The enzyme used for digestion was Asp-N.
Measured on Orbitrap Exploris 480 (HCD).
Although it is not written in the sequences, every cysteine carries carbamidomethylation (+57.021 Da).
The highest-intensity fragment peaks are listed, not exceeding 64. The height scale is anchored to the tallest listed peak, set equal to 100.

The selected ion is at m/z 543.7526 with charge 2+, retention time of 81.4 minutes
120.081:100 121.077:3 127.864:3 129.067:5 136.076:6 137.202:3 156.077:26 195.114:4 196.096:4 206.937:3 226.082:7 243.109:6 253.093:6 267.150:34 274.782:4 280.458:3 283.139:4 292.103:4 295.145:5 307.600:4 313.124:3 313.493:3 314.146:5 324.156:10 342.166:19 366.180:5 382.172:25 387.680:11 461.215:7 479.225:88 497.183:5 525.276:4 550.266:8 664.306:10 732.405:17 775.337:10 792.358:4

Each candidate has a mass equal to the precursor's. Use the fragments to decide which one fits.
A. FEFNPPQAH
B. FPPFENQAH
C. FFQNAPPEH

C, peptide FFQNAPPEH. b and y ions that find a matching peak: 1 for A, 1 for B and 7 for C.

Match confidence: 99%
Peak assignments:
ion	m/z
y1	156.077
y3	382.172
y4	479.225
y5	550.266
y6	664.306
y7	792.358
b2	295.145
y4-H2O	461.215
y7-NH3	775.337
y7-H2O 2+	387.680
a2	267.150
int PP	195.114
int QN	243.109
int NAP	283.139
int QNA	314.146
int PPE	324.156
F immonium	120.081